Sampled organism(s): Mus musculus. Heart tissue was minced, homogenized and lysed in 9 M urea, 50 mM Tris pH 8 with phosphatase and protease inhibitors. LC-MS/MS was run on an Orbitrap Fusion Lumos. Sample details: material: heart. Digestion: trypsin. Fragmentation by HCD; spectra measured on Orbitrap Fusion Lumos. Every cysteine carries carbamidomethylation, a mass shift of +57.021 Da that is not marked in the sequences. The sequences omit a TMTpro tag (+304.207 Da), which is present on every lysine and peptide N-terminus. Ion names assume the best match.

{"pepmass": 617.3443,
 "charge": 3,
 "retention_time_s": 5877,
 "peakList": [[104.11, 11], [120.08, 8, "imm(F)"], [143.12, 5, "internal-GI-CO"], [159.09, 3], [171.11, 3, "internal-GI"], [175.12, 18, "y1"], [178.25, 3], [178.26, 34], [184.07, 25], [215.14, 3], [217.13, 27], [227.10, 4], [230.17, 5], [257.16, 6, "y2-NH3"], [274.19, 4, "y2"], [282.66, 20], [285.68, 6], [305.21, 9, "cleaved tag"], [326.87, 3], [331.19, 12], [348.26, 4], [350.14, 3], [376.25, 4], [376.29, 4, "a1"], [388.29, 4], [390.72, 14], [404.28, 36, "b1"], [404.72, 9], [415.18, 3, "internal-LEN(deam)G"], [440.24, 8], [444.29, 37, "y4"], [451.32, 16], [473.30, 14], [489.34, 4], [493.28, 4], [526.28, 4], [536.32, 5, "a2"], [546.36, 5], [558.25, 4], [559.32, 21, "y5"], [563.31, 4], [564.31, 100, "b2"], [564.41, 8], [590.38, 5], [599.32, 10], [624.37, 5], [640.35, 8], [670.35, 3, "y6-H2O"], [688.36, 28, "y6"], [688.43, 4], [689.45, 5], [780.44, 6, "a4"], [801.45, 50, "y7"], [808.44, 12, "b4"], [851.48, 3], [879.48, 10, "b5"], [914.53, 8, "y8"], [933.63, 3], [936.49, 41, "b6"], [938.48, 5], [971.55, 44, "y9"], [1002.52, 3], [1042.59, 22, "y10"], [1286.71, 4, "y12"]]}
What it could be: {"VCPFAGILEN(deam)GIVR": "99%"}
Modifications: deamidation on N10
Molecular formula: C77[13C]7H137N19[15N]2O23S
Precursor error: +1.0 ppm
Explained intensity: 61%
Backbone bonds with an ion: 11 of 13
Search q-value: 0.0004
Observed mass: 1849.011 Da